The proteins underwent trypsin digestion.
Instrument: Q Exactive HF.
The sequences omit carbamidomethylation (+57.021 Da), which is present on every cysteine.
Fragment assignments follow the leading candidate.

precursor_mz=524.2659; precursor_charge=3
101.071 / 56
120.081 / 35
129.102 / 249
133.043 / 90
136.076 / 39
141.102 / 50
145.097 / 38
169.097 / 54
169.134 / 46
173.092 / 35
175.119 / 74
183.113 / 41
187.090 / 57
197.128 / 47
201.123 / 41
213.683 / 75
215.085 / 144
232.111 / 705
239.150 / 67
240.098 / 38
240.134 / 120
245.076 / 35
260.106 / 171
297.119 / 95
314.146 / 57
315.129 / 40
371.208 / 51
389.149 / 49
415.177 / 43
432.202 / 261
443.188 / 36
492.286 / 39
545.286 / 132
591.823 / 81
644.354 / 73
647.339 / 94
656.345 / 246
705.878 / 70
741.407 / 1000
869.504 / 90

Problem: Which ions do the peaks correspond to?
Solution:
y1 +R	175.119
y3 +PC	432.202
y4 +L	545.286
y5 +V	644.354
y6 +P	741.407
y6++	371.208
y7 +K	869.504
y10++ +GQQ	591.823
y11++ +E	656.345
y12++ +V	705.878
b2 +CV	260.106
b3 +E	389.149
y3-NH3	415.177
y11-H2O++	647.339
a1	133.043
a2	232.111
int(PV-CO)	169.134
int(PV)	197.128
int(EGQ-H2O)	297.119
int(GQQ)	314.146
int(EGQ)	315.129
int(EGQQ)	443.188
Imm-Q	101.071

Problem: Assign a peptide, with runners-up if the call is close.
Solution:
#1 CVEGQQKPVLPCR 99%

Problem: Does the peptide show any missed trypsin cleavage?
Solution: It has none.